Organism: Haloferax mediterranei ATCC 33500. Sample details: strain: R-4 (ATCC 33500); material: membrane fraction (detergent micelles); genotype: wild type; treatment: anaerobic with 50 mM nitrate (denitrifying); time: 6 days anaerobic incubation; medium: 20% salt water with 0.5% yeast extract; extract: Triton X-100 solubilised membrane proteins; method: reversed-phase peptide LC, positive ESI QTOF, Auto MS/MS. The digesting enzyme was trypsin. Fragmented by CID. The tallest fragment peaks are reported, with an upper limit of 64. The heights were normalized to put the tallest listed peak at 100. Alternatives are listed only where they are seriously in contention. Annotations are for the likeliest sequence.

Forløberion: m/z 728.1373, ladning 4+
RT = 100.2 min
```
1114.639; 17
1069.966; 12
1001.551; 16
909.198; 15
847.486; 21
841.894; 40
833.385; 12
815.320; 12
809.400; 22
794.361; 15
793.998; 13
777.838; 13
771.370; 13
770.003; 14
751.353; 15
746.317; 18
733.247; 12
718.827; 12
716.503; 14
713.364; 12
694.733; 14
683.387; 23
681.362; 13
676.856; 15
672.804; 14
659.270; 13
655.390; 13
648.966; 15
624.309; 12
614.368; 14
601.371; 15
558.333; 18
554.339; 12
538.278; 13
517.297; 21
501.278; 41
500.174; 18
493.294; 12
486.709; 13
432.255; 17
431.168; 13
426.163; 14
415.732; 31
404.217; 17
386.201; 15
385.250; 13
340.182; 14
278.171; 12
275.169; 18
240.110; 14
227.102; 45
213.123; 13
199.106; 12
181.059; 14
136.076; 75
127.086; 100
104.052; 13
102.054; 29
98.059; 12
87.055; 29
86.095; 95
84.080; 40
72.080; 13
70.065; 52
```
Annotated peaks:
y2 275.169
y3 404.217
y4 517.297
y6 809.400
y13^2 841.894
b5 554.339
b6 683.387
b7^2 415.732
b8 1001.551
b8^2 501.278
b9 1114.639
b10^2 614.368
y3-18 386.201
y13-17^2 833.385
a6 655.390
P immonium 70.065
V immonium 72.080
K-17 immonium 84.080
L/I immonium 86.095
N immonium 87.055
E immonium 102.054
Y immonium 136.076
Peptide matches:
1. RVNALEFK[+43.0058]LLPELYENQEYIEQK	40%
Precursor neutral mass: 2908.520 Da